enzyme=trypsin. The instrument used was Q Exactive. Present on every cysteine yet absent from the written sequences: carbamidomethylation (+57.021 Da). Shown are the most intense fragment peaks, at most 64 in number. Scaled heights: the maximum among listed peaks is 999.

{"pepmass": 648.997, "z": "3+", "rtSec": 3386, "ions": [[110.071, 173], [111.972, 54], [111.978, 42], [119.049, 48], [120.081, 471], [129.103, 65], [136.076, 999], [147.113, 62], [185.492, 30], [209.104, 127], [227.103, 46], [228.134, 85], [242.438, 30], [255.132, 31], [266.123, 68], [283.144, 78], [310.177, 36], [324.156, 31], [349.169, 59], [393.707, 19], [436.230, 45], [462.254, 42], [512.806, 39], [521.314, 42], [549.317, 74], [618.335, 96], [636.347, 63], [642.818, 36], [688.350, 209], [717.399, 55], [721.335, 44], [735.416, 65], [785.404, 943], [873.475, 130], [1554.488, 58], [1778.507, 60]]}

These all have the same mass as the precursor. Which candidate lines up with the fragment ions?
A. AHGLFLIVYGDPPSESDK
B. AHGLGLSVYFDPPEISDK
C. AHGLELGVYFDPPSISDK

B: AHGLGLSVYFDPPEISDK. Ion types: b and y; matched: 4 for A, 11 for B and 5 for C.

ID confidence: almost certain
Explained peaks: [(110.071, "imm H"), (120.081, "imm F"), (129.103, "y_1-H2O"), (136.076, "imm Y"), (147.113, "y_1"), (209.104, "b_2"), (227.103, "int(PE)"), (228.134, "int(GLG)"), (266.123, "b_3"), (324.156, "int(PPE)"), (349.169, "y_3"), (436.230, "b_5"), (462.254, "y_4"), (549.317, "b_6"), (618.335, "b_7-H2O"), (636.347, "b_7"), (688.350, "y_6"), (717.399, "b_8-H2O"), (735.416, "b_8"), (785.404, "y_7")]